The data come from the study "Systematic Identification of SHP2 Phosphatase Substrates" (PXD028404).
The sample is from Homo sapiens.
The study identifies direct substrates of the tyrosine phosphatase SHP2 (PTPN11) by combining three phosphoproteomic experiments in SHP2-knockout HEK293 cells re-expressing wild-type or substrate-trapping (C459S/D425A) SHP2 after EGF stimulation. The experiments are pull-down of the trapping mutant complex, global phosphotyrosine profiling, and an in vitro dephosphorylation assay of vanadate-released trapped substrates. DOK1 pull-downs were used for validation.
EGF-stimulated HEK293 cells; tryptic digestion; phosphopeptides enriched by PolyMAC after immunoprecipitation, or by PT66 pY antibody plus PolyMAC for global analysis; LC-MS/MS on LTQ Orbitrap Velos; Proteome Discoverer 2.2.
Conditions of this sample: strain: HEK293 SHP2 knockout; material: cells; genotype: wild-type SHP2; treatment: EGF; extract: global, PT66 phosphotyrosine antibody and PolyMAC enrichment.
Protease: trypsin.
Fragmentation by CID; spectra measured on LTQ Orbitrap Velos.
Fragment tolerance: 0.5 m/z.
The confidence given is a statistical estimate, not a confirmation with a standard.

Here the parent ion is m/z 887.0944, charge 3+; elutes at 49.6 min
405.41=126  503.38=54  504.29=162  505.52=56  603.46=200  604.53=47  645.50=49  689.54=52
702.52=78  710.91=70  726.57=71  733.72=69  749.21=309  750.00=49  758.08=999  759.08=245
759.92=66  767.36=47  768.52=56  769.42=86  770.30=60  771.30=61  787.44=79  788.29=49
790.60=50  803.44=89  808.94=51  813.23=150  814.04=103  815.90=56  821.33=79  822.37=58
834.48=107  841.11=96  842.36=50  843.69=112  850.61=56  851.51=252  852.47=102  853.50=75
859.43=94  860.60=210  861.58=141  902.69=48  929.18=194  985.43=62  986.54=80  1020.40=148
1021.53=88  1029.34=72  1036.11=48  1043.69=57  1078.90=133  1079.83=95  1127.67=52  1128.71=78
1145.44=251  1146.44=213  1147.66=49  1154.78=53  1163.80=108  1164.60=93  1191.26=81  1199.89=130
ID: VYAPASTLVDQPY[+79.9663]ANEGTVVVTER, almost certain, 98%
Calculated mass: 2658.2578 Da
Backbone bonds with an ion: 9 of 23
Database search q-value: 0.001
Source protein: Desmoglein-2 (DSG2, Q14126)
Location: 967-990
Neutral mass: 2658.261 Da
Residues whose order the peaks leave open: V1-A3, P4-S6, T7-V9, D10-Q11, P12-E16, G17-T18, T22-R24
Fragment matches:
y3	405.41
y4	504.29
y5	603.46
y5 iso1	604.53
y6	702.52
y13-18(2+)	749.21
y13(2+)	758.08
b8 or y7	803.44
y8	860.60
y8 iso1	861.58
b9	902.69
y16(2+) or b17(2+)	929.18
y18(2+)	1036.11
b20(2+)	1078.90
b11-18	1127.67
y21(2+)	1163.80